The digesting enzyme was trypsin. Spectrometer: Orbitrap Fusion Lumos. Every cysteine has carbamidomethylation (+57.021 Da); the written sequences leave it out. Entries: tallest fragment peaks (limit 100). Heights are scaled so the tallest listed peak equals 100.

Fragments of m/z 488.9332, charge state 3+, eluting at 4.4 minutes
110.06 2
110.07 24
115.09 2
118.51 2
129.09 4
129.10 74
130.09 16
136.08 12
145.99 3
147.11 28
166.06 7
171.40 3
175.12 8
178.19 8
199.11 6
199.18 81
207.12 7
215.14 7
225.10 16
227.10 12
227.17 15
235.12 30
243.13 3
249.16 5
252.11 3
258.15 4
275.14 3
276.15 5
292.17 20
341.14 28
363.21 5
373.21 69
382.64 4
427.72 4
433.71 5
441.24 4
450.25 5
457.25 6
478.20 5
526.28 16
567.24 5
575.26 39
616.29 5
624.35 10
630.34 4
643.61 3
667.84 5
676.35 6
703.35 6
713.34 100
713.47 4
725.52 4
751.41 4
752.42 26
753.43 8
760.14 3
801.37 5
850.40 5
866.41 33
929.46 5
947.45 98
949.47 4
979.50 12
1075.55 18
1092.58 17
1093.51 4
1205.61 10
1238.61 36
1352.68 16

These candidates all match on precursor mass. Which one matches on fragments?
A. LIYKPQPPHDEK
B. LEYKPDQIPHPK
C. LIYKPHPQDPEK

C, namely LIYKPHPQDPEK. The b and y ion matches total 8 for A, 3 for B and 12 for C.

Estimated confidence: 99%
Matched peaks: 110.07 = immonium H; 129.10 = y1-H2O; 130.09 = y1-NH3; 136.08 = immonium Y; 147.11 = y1; 199.11 = int. PE-CO; 199.18 = a2; 207.12 = int. PH-CO; 227.10 = int. PE; 227.17 = b2; 235.12 = int. PH; 258.15 = y2-H2O; 276.15 = y2; 292.17 = int. YK; 341.14 = int. PQD; 363.21 = int. KPH; 373.21 = y3; 478.20 = int. HPQD; 526.28 = int. YKPH; 567.24 = int. PQDPE; 575.26 = int. PHPQD; 616.29 = y5; 667.84 = y11-NH3++; 676.35 = y11++; 713.34 = y6; 850.40 = y7; 947.45 = y8; 1075.55 = y9; 1092.58 = b9; 1238.61 = y10